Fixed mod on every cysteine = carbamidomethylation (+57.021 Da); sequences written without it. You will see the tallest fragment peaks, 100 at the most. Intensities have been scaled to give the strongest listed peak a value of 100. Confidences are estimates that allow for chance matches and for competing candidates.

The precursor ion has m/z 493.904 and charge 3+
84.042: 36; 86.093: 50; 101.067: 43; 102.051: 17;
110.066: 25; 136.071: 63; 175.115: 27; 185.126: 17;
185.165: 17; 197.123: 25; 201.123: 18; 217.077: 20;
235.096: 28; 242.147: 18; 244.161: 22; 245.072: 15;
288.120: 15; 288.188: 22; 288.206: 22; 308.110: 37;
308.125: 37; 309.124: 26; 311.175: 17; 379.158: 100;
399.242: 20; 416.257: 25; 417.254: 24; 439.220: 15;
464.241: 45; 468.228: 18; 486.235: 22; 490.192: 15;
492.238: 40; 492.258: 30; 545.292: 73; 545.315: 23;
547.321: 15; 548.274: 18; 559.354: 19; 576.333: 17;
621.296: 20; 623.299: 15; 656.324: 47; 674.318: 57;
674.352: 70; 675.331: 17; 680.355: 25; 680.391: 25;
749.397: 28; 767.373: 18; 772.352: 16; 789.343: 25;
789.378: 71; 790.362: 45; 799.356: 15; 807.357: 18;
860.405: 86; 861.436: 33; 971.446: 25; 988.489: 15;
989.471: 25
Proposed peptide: SGYAIQADEEQLR (99%)
Chemical formula: C62H98N18O24; Calculated monoisotopic mass: 1478.7001 Da; Protein's organism: Homo sapiens; Precursor neutral mass: 1478.690 Da; Residues the ladder does not order: S1-Y3, L12-R13
Marked peaks: 379.158 b4, 860.405 y7, 789.378 y6, 674.352 y5, 674.318 b7-NH3, 656.324 y5-H2O, 492.238 b5, 308.125 b3, 971.446 y8-NH3, 789.343 b8-NH3, 416.257 y3, 288.206 y2, 399.242 y3-NH3, 772.352 y6-NH3

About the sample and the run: Species of origin: Homo sapiens. Tryptic digest of 4 µg cell lysate injected directly onto a 2 m, 100 µm i.d. monolithic silica C18 capillary column; 8 h gradient at 500 nL/min; TripleTOF 5600; triplicate measurements. Sample details: strain: induced pluripotent stem cell line 606A1, passage 46; material: cell lysate. Digestion protease: trypsin. Instrument for these spectra: TripleTOF 5600.